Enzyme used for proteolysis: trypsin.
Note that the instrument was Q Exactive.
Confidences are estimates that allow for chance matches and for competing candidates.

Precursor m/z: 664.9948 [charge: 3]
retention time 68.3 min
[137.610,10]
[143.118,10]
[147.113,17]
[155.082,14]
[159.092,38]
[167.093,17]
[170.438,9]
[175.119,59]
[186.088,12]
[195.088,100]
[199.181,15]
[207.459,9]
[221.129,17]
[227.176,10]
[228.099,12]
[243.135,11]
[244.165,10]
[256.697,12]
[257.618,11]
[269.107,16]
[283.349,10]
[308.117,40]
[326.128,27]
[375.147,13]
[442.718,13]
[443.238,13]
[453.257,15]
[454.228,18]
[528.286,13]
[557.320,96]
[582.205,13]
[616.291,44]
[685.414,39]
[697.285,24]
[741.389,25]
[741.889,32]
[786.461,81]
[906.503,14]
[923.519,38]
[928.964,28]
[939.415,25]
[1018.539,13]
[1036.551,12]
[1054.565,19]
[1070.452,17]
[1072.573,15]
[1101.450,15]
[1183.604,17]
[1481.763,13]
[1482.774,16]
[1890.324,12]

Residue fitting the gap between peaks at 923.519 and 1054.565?
Peak-to-peak difference 131.046; matches methionine (M), residue mass 131.040.

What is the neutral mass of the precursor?
Evaluating 3 × (m/z − 1.00728) gives 1991.963 Da.

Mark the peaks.
y1	175.119
y4	557.320
y5	685.414
y6	786.461
y7	923.519
y8	1054.565
y9	1183.604
y13	1481.763
y13²⁺	741.389
b2	195.088
b3	326.128
b7	697.285
b9	939.415
b10	1070.452
y3-NH3	443.238
y7-NH3	906.503
y7-H2O²⁺	453.257
y8-H2O	1036.551
b3-H2O	308.117
a2	167.093
internal-GAG	186.088
internal-LE	243.135
internal-MH	269.107
internal-GMW	375.147
Imm-W	159.092
y13²⁺+i	741.889
y13+i	1482.774

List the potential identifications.
HGMWGAGLEMHTKPWVR (very high, 99%)

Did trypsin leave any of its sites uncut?
Count: 0.